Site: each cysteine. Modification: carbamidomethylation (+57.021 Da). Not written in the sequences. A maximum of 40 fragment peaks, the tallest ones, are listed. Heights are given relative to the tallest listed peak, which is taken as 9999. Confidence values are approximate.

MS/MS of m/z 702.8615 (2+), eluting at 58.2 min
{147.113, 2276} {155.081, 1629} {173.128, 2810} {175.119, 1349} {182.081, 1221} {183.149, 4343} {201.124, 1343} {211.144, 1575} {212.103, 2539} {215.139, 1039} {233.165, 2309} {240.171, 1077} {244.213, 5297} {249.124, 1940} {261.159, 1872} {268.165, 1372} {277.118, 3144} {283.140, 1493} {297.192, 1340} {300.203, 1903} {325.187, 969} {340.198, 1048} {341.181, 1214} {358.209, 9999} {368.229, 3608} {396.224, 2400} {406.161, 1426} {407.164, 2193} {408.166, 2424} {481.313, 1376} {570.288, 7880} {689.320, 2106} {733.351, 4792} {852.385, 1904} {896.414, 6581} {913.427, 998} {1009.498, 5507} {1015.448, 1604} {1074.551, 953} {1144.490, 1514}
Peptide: AGGPILYYPDPNK (99%)
Calculated monoisotopic mass: 1403.7085 Da
Error: -0.0 ppm
Matched intensity: 60%
Bonds covered: 8 of 12
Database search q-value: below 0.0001
Organism: Entamoeba histolytica
Order taken from the database: A1-P4, P9-D10
Annotated peaks:
147.11 y1
155.08 internal-GP
183.15 internal-PI-CO
211.14 internal-PI
212.10 internal-PN
261.16 y2
268.17 internal-GPI
283.14 b4
325.19 internal-GGPI
340.20 y3-H2O
341.18 y3-NH3
358.21 y3
368.23 a5
396.22 b5
570.29 y5
733.35 y6
896.41 y7
1009.50 y8

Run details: The sample originates from Entamoeba histolytica HM-1:IMSS. The sample: strain: HM-1:IMSS; material: trophozoites; genotype: empty vector (pEhEx-HA mock); treatment: DSP crosslinking; medium: BIS medium; extract: anti-HA co-immunoprecipitation eluate. The digesting enzyme was trypsin. The experiment used Orbitrap Fusion Lumos as its mass spectrometer.